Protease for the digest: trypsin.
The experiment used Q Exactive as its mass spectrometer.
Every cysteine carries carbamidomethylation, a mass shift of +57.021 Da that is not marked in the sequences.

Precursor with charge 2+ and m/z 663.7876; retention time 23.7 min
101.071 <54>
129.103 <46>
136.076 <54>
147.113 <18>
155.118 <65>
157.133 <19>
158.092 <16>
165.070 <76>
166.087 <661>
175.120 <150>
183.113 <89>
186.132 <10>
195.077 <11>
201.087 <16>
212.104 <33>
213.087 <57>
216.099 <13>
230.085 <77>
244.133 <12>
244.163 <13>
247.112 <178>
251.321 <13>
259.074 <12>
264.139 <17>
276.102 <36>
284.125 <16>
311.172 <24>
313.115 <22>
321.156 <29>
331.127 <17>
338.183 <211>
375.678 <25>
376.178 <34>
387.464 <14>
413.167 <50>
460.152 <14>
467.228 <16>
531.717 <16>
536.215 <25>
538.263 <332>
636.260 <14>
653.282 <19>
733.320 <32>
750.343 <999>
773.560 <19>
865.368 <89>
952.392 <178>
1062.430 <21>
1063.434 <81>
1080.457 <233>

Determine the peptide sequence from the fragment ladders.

Charge 2+ and m/z 663.7876 put the neutral mass of the precursor at 1325.561 Da.

y fragments, read from the C-terminus, starting with one water and one proton (19.018):
y1 175.120: +156.102 = R
y2 338.183: +163.063 = Y
y3 467.228: +129.045 = E
y4 538.263: +71.035 = A
y5 653.282: +115.019 = D
y6 750.343: +97.061 = P
y7 865.368: +115.025 = D
y8 952.392: +87.024 = S
y9 1080.457: +128.065 = Q
From the last y ion up to MH+: 246.11 = possibly M(+15.99) + V (order not shown)

Sequence with mass gaps: {246.11}QSDPDAEYR.

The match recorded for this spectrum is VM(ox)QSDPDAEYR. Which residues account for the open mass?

The gap of 246.11 is VM(ox), calculated 246.104.
Peptide mass: 1325.556 Da (calculated).

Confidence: 99%
Fragment assignments: 175.120 -> y1, 338.183 -> y2, 467.228 -> y3, 538.263 -> y4, 653.282 -> y5, 750.343 -> y6, 375.678 -> y6++, 865.368 -> y7, 952.392 -> y8, 1080.457 -> y9, 247.112 -> b2, 158.092 -> y1-NH3, 321.156 -> y2-NH3, 636.260 -> y5-NH3, 733.320 -> y6-NH3, 1063.434 -> y9-NH3, 183.113 -> b2-CH4SO, 311.172 -> b3-CH4SO, 201.087 -> int. AE, 213.087 -> int. DP, 216.099 -> int. QS, 276.102 -> int. M(ox)Q, 284.125 -> int. PDA, 313.115 -> int. QSD-H2O, 331.127 -> int. QSD, 413.167 -> int. PDAE, 101.071 -> immonium Q, 136.076 -> immonium Y